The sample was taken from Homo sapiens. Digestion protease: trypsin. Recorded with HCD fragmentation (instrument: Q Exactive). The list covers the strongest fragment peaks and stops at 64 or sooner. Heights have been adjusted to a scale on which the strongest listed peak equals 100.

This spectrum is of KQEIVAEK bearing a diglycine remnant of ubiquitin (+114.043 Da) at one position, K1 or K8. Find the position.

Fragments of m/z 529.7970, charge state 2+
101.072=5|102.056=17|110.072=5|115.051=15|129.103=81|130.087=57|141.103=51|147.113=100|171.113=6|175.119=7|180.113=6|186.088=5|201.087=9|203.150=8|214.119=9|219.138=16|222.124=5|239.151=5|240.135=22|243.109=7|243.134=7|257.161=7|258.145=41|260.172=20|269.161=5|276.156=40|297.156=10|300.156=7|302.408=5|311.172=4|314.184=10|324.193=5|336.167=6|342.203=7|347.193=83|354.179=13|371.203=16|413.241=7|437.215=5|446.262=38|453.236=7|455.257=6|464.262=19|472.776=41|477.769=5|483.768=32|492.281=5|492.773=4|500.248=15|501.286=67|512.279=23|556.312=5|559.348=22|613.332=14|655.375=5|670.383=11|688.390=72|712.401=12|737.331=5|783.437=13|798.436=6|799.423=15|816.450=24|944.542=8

K[GG]QEIVAEK, with K1 as the site. Ion(s) y1 at 147.113, y3 at 347.193 and y6 at 688.390: match for K1, no match for K8.

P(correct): 99%
Labelled peaks: 101.072 [imm. Q] | 102.056 [imm. E] | 129.103 [y1-H2O] | 130.087 [y1-NH3] | 147.113 [y1] | 171.113 [VA internal] | 201.087 [AE internal] | 243.134 [EI internal] | 258.145 [y2-H2O] | 276.156 [y2] | 300.156 [VAE internal] | 324.193 [EIV-H2O internal] | 342.203 [EIV internal] | 347.193 [y3] | 354.179 [b2-NH3] | 371.203 [b2] | 413.241 [EIVA internal] | 446.262 [y4] | 500.248 [b3] | 559.348 [y5] | 613.332 [b4] | 670.383 [y6-H2O] | 688.390 [y6] | 712.401 [b5] | 783.437 [b6] | 798.436 [y7-H2O] | 799.423 [y7-NH3] | 816.450 [y7]